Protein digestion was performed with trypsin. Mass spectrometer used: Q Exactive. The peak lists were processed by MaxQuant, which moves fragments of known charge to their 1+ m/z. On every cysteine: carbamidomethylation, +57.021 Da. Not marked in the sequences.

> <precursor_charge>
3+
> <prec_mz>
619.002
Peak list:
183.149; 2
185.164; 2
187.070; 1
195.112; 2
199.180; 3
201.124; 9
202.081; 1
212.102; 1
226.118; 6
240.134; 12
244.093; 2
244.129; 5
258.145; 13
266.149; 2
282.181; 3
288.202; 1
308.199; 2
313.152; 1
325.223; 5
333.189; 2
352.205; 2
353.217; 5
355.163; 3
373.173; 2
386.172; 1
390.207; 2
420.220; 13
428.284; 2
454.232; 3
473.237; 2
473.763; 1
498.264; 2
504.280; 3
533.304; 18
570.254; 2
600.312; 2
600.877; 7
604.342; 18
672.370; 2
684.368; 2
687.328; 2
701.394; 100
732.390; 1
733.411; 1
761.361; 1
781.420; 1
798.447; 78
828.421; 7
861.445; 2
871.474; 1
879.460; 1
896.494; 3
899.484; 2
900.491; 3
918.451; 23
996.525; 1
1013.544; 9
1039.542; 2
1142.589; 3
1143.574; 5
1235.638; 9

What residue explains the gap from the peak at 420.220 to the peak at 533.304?
Subtraction gives 113.084, which matches the residue mass of leucine or isoleucine (L/I) (113.084).

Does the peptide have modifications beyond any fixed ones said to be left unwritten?
The answer is no.

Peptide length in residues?
18 amino acid residues.

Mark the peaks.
[(195.112, "PP internal"), (201.124, "LS internal"), (240.134, "b3-H2O"), (244.093, "EN internal"), (244.129, "DK internal"), (258.145, "b3"), (266.149, "PPA internal"), (282.181, "PAL internal"), (313.152, "NTP internal"), (333.189, "y3"), (353.217, "b4-H2O"), (355.163, "DKE-H2O internal"), (373.173, "DKE internal"), (420.220, "y4"), (473.237, "KENT internal"), (498.264, "y10-H2O++"), (533.304, "y5"), (604.342, "y6"), (684.368, "y7-NH3"), (701.394, "y7"), (781.420, "y8-NH3"), (798.447, "y8"), (1013.544, "y10"), (1039.542, "b10-H2O"), (1142.589, "y11")]

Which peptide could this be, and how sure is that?
GLSLVDKENTPPALSGTR [near certain, 99%]

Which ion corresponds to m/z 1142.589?
Peak at m/z 1142.589, assigned y11: the last 11 residues (ENTPPALSGTR), charge 1+.

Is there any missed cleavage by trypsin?
Cleavage was missed after K7, for a total of 1.